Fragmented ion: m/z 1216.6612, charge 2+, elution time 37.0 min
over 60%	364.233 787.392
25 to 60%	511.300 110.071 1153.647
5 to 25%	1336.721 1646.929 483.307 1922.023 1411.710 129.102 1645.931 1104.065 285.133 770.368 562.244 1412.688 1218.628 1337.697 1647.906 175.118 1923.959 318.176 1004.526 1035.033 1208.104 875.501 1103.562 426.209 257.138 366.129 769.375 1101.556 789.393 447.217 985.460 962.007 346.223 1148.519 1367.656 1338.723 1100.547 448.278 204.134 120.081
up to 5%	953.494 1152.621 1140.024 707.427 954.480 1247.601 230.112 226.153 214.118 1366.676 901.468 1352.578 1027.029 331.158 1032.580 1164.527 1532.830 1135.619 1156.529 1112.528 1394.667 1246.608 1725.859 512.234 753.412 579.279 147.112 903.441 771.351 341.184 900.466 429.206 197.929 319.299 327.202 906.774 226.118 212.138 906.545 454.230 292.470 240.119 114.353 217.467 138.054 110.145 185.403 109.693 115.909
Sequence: LIHFPVSVKPGEEVIPKDENGK
ID confidence: very strong
Modifications: none
Formula: C111H178N28O33
Monoisotopic mass: 2431.3111 Da
Precursor error: -1.3 ppm
Share of listed intensity explained: 58%
Backbone bonds with an ion: 12 of 21
Order taken from the database: P5-V6, S7-K9, P10-V14, P16-K17
Peaks accounted for: y1 147.112, y2 204.134, y3 318.176, y4 447.217, y5 562.244, y7 787.392, y8 900.466, y13 1411.710, y18 1922.023, y19^2+ 1035.033, y20^2+ 1103.562, b3 364.233, b4 511.300, b6 707.427, b14 1532.830, b15 1645.931, y1-H2O 129.102, y4-H2O 429.206, y7-H2O 769.375, y7-NH3 770.368, y13-NH3 1394.667, b3-H2O 346.223, b8-H2O 875.501, a4 483.307, internal KP 226.153, internal HF-CO 257.138, internal HF 285.133, internal PGEEV 512.234, immonium H 110.071, immonium F 120.081, b15 isotope 1646.929

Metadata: The sample was prepared from Homo sapiens. Recorded for this sample: run type: fraction series; strain: HCCLM3; material: cells; health: hepatocellular carcinoma; method: Q Exactive, data-dependent LC-MS/MS. Ions fragmented via HCD.